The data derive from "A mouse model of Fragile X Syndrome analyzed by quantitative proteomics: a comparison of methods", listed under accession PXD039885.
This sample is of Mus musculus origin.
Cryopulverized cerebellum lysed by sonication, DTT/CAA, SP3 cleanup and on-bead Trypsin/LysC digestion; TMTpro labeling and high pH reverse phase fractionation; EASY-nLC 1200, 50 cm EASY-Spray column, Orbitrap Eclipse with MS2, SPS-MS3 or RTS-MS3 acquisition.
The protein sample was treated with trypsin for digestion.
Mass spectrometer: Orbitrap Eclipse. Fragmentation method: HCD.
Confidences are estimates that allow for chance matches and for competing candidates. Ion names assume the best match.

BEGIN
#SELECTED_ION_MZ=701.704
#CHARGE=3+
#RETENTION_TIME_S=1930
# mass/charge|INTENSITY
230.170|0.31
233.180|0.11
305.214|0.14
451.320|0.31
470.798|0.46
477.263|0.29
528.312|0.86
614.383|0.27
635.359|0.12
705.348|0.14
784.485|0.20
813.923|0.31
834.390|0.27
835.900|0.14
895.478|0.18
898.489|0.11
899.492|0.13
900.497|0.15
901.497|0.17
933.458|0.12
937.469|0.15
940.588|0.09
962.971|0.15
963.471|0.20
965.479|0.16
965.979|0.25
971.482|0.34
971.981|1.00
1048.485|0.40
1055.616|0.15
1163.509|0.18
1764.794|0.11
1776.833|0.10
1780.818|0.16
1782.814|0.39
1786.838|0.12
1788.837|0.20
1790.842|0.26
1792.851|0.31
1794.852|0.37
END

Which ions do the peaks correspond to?
451.320 = y1 | 614.383 = y2 | 784.485 = y4 | 940.588 = y5 | 470.798 = y5(2+) | 1055.616 = y6 | 528.312 = y6(2+) | 635.359 = y8(2+) | 813.923 = y11(2+) | 477.263 = b2 | 705.348 = b4 | 834.390 = b5 | 933.458 = b6 | 1048.485 = b7 | 1163.509 = b8 | 305.214 = intact tag

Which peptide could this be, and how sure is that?
#1 (tmtpro)-GDNNEVDDRGLYK(tmtpro) 0.99

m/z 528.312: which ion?
Assignment for m/z 528.312: y6(2+), i.e. the last 6 residues (DRGLYK), charge 2+.

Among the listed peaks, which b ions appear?
b2, b4, b5, b6, b7 and b8.